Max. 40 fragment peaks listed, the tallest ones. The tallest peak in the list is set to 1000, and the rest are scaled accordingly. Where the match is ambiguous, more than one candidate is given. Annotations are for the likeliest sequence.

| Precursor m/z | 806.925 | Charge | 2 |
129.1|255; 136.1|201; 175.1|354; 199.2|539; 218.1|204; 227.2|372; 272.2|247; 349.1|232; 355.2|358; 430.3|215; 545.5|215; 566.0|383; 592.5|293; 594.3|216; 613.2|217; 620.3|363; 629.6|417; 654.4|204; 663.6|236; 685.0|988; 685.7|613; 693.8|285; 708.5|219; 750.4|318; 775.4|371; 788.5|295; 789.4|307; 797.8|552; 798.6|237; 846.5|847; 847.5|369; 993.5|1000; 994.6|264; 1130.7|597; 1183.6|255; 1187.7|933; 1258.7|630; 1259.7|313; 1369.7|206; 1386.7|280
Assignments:
mz,ion
175.1,y(1)
545.5,y(5)
775.4,y(7)
846.5,y(8)
993.5,y(9)
1130.7,y(10)
566.0,y(10)^2
1187.7,y(11)
594.3,y(11)^2
1258.7,y(12)
1386.7,y(13)
693.8,y(13)^2
227.2,b(2)
355.2,b(3)
620.3,b(6)
1369.7,y(13)-NH3
199.2,a(2)
592.5,a(6)
750.4,y(14)^2 or b(7)-NH3
797.8,p-H2O^2
847.5,y(8)+i
994.6,y(9)+i
1259.7,y(12)+i
Candidates:
1. LIQAGHFATEEVAAR (confident, 99%)
Mods: none
Chemical formula: C71H113N21O22
Calculated mass: 1611.8369 Da
Share of listed intensity explained: 65%
Protein: Spectrin beta, non-erythrocytic 5 (Sptbn5, A0A571BF02)
Protein positions: 2984-2998
Residues the ladder does not order: T9-E10, E11-A14

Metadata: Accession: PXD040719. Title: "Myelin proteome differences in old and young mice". The biological source of the sample is Mus musculus. Experimental condition: strain: C57BL/6J; material: sciatic nerve myelin fraction (pooled nerves); extract: myelin isolated by sucrose gradient ultracentrifugation. Digestion was done with trypsin. Data were collected with HCD fragmentation on Orbitrap Fusion Lumos. Fragment masses are of low resolution, good to about 0.5 m/z.